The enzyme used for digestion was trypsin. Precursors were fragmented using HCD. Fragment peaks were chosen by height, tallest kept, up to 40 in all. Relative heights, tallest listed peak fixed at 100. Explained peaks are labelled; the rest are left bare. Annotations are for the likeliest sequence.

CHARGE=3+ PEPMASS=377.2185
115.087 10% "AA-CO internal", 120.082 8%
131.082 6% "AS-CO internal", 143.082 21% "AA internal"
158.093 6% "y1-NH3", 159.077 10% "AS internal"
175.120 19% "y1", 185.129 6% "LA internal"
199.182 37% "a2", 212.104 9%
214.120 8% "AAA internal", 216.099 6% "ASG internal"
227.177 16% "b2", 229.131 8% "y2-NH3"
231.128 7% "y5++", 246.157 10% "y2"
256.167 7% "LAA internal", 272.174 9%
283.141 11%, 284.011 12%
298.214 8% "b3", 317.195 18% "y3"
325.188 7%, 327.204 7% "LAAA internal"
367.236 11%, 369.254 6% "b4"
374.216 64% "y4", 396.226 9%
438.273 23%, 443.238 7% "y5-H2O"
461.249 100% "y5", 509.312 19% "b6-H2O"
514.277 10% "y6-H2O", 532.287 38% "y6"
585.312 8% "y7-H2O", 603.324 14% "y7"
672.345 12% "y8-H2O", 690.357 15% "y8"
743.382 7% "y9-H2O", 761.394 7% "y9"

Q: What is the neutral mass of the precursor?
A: 1128.634 Da [(m/z − 1.00728) × 3].

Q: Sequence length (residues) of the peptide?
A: 13 amino acid residues.

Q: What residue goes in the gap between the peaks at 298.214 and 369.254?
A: The two peaks differ by 71.040; this matches alanine (A), residue mass 71.037.

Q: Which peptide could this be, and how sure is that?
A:
1. LLAAASAASGAAR, confident

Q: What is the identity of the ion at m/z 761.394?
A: The ion y9 gives the peak at m/z 761.394; it corresponds to the last 9 residues (ASAASGAAR), charge 1+.

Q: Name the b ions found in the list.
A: b2, b3 and b4.

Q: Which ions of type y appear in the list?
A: y1, y2, y3, y4, y5, y6, y7, y8 and y9.

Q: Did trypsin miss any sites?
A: No.